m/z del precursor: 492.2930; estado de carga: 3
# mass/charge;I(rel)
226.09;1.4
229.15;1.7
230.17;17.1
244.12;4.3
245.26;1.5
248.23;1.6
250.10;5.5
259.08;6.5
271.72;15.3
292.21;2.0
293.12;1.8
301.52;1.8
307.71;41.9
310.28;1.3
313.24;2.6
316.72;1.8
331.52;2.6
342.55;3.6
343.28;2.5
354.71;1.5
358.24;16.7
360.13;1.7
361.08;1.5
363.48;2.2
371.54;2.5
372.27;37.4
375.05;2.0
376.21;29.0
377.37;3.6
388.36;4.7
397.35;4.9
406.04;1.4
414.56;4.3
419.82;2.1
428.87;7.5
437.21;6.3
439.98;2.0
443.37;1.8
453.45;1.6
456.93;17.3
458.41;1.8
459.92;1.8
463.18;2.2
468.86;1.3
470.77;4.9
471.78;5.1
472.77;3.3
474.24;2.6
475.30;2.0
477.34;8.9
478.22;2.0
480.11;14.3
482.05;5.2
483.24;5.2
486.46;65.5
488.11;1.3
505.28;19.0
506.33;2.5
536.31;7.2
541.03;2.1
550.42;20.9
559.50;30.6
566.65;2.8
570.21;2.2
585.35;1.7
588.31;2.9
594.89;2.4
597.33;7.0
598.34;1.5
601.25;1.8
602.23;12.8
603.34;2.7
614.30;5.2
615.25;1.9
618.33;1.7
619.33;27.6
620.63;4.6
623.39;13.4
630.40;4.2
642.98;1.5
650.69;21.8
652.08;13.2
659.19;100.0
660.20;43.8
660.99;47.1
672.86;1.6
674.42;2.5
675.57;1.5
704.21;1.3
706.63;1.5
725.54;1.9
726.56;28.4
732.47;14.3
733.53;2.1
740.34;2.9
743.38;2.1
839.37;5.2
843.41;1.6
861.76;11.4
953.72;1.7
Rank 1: (+229.16)-LRDEINEK(+229.16)
Probability: 99%
Modifications: a TMT 6/10/11-plex tag on the N-terminus and a TMT 6/10/11-plex tag on K8 | Formula: C58[13C]8H113N15[15N]2O20 | Calculated monoisotopic mass: 1473.8557 Da | Matched intensity: 35% | Backbone bonds with an ion: 6 of 7 | Precursor neutral mass: 1473.857 Da | Order not fixed by the main ion series: R2-D3
Marked peaks: 307.71 is b3^2+ | 343.28 is b1 | 372.27 is b4^2+ | 376.21 is y1 | 377.37 is y1 isotope | 428.87 is b5^2+ | 486.46 is p-H2O^3+ | 505.28 is y2 | 506.33 is y2 isotope | 550.42 is b7^2+ | 597.33 is b3-NH3 | 598.34 is b3-NH3 isotope | 602.23 is y3-NH3 | 603.34 is y3-NH3 isotope | 614.30 is b3 | 615.25 is b3 isotope | 619.33 is y3 | 732.47 is y4 | 733.53 is y4 isotope | 743.38 is b4

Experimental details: The study's record names Homo sapiens and Mus musculus. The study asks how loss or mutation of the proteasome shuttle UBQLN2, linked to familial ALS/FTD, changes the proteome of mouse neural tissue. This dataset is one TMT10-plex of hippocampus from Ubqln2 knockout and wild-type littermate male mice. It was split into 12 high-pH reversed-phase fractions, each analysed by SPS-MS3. Conditions of this sample: material: hippocampus; tmt channels: Ubqln2 knockout and wild type littermates mixed; method: TMT10-plex SPS-MS3, Orbitrap Fusion; fraction: 1. The peptides come from proteins digested with trypsin. Dissociation method: CID. MS2 resolution: low (0.5 m/z tolerance).